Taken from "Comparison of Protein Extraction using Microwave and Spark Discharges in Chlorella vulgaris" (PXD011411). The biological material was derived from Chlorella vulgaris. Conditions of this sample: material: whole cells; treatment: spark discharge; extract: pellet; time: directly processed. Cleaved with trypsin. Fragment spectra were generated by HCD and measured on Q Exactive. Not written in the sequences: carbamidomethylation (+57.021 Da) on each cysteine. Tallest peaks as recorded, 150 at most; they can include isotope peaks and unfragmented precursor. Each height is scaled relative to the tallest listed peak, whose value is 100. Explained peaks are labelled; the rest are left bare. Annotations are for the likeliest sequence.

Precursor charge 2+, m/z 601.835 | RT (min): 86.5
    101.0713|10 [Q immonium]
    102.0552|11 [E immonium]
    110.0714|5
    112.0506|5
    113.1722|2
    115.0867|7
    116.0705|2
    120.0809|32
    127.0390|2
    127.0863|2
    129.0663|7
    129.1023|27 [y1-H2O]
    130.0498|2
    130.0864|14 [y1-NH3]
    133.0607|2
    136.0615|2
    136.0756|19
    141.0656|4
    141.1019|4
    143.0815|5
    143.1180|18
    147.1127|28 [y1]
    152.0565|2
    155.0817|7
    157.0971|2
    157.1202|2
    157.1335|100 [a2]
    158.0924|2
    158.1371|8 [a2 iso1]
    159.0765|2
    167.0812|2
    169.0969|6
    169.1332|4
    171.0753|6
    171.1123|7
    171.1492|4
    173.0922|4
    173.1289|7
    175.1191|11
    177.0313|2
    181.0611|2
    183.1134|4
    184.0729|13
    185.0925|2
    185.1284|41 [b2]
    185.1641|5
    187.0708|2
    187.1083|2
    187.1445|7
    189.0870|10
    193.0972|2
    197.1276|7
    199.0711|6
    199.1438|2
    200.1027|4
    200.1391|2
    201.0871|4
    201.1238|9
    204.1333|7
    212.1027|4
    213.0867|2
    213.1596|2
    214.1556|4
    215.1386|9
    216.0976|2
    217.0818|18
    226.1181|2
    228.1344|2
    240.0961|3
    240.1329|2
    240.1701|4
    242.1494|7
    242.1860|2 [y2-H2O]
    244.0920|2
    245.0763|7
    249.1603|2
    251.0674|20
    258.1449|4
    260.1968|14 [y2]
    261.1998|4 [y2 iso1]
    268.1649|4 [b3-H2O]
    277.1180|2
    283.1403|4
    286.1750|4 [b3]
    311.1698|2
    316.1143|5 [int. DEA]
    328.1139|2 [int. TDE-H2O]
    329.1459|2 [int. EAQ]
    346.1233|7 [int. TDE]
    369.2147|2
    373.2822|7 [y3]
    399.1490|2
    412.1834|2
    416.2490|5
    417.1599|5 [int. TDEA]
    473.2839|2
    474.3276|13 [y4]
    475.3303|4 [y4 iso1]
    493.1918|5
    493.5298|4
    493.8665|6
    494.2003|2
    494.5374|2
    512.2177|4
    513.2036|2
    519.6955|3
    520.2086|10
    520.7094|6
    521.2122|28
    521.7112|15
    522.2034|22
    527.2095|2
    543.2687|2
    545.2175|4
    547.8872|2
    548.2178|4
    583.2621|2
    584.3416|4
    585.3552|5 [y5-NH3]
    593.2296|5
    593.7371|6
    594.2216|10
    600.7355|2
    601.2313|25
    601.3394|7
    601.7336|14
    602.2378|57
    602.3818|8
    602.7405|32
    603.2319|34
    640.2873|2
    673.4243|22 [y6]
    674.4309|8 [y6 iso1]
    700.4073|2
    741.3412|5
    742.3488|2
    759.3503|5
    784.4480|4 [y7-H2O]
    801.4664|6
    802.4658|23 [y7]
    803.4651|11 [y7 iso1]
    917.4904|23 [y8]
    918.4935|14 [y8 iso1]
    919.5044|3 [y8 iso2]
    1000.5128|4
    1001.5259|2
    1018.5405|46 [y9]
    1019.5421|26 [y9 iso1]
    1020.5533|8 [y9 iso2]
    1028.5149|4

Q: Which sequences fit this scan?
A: ALTDEAQTLLK, 0.99

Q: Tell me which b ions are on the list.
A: b2 and b3.

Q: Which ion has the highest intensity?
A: Assignment for m/z 157.1335: a2, i.e. the first 2 residues (AL), charge 1+, minus CO.